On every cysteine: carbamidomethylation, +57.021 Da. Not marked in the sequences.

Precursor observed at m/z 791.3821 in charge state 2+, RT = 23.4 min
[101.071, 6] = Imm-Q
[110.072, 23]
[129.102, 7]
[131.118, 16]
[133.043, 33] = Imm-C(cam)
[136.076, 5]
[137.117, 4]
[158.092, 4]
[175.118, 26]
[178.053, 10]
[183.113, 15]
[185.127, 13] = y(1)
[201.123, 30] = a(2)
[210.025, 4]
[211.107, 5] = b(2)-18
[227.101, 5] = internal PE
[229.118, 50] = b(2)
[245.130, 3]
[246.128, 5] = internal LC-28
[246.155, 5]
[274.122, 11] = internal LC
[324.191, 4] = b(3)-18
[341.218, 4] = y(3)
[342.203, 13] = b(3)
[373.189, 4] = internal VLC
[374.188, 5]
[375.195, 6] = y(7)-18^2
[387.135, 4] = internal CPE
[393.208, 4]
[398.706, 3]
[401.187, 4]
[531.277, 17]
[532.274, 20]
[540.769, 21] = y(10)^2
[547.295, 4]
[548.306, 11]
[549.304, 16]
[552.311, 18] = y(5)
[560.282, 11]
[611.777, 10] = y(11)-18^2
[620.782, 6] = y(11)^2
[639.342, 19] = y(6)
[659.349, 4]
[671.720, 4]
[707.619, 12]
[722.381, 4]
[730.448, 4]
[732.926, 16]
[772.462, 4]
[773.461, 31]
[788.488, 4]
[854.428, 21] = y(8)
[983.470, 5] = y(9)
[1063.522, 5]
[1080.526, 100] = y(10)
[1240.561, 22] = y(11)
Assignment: EVLCPESQSPNGVR(+10.01) (confidence 99%)
Modifications: a heavy SILAC label on R14
Chemical formula: C58[13C]6H106N16[15N]4O24S
Precursor mass error: +0.3 ppm
Matched intensity: 58%
Protein match: Ribosomal RNA processing protein 1 homolog B (RRP1B, Q14684)
Order not shown by the fragments: E1-V2, S7-Q8, P10-N11, G12-V13

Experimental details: Sample from Homo sapiens. Experimental condition: strain: HEK293T; material: nuclear extract pull-down; extract: mononucleosome pull-down, in-gel digest; bait: H2AK119ub1 mononucleosome and unmodified H2A mononucleosome mixed. Digest: trypsin. Note that the data were acquired on Q Exactive with HCD fragmentation.